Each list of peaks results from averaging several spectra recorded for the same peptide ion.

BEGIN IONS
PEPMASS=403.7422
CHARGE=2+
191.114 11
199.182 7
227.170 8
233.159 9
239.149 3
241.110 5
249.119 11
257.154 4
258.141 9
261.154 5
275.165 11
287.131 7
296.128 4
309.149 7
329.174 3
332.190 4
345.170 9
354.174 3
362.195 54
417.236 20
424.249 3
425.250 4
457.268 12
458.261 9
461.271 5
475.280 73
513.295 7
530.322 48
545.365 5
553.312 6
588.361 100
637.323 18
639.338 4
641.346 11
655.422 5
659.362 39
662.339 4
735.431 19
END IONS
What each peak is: {"275.165": "y2+", "362.195": "y3+", "475.280": "y4+", "588.361": "y5+", "735.431": "y6+", "332.190": "b3+", "257.154": "y2-H2O+", "258.141": "y2-NH3+", "345.170": "y3-NH3+", "457.268": "y4-H2O+", "458.261": "y4-NH3+", "191.114": "a2+", "227.170": "LL internal", "233.159": "FL-CO internal", "261.154": "FL internal", "329.174": "LSQ internal", "461.271": "FLLS internal"}
Assignment: AFLLSQK
ID confidence: almost certain
Modifications: none
Backbone bonds with an ion: 5 of 6
Order taken from the database: Q6-K7

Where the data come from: Species: Zea mays. The method of fragmentation was CID.